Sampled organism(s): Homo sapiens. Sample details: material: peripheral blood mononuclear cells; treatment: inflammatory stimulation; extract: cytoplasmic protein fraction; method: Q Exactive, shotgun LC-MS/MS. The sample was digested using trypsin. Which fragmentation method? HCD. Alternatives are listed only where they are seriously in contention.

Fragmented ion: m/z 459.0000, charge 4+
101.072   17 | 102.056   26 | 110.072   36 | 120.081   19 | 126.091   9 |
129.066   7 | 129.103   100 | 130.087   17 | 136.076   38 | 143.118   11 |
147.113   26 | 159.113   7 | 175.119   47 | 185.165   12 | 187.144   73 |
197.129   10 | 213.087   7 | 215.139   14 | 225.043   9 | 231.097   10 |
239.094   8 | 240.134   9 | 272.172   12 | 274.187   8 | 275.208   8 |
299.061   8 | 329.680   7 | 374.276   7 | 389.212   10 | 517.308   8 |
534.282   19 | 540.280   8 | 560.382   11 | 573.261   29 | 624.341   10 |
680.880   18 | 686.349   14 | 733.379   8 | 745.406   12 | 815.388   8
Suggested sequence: TIEELTRKESEKVDR
Assignment confidence: high, 99%
Calculated monoisotopic mass: 1831.9640 Da
Precursor error: +3.8 ppm
Share of listed intensity explained: 34%
From protein: Optineurin (OPTN, Q96CV9)
Taxon: Homo sapiens
Ions assigned: [(175.119, "y1"), (389.212, "y3"), (517.308, "y4"), (733.379, "y6"), (624.341, "y10(2+)"), (680.880, "y11(2+)"), (745.406, "y12(2+)"), (540.280, "y13(3+)"), (215.139, "b2"), (197.129, "b2-H2O"), (187.144, "a2"), (102.056, "imm. E")]